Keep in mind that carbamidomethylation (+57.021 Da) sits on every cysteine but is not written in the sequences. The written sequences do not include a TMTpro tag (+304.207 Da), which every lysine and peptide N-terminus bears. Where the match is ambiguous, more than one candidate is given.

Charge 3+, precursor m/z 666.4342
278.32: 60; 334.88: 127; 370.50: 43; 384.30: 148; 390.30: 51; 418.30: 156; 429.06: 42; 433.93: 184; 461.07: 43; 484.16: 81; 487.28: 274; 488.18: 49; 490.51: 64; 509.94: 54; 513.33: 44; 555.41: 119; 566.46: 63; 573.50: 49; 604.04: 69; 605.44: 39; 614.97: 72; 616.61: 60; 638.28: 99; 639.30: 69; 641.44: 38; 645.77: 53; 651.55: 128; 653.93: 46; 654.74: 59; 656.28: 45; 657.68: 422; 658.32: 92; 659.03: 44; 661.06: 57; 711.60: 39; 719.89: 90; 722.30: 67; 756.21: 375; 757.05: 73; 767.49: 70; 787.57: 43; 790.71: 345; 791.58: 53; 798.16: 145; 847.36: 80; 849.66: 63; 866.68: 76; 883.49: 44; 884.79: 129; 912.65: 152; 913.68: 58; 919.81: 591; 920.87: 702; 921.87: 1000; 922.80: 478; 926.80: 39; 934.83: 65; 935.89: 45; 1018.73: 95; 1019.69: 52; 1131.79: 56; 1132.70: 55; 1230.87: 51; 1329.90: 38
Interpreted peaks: y_4+ at 390.30, y_5+ +P at 487.28, y_6+ +K at 919.81, y_7+ +V at 1018.73, y_7++ at 509.94, y_8+ +L at 1131.79, y_8++ at 566.46, y_9+ +V at 1230.87, y_10+ +V at 1329.90, y_12++ +HL at 790.71, b_1+ +I at 418.30, b_2+ +H at 555.41, b_2++ at 278.32, b_3++ +L at 334.88, b_4+ +V at 767.49, b_4++ at 384.30, b_5+ +V at 866.68, b_5++ at 433.93, b_6++ +L at 490.51, b_8++ +VK at 756.21, y_5+ 13C at 488.18, y_7+ 13C at 1019.69
Top hit: IHLVVLVKPSGAR
Estimated confidence: 99%
Modifications: only the fixed ones | Theoretical neutral mass: 1996.2806 Da | Matched intensity: 38% | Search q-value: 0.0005 | Protein: Coxsackievirus and adenovirus receptor (CXADR, P78310) | Species: Homo sapiens | Order not shown by the fragments: S10-R13

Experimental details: The sample was sourced from Homo sapiens. Recorded for this sample: strain: HEK293A; material: cells; extract: streptavidin pulldown of biotinylated proteins; multiplexed conditions: Galphaq(Q209L)-TurboID, Galphaq(wild type)-TurboID, TurboID-CaaX control. Proteolysis was carried out with trypsin. The mass spectrometer used was Orbitrap Fusion, with CID as the fragmentation method. The fragment scans are low resolution (about ±0.5 m/z).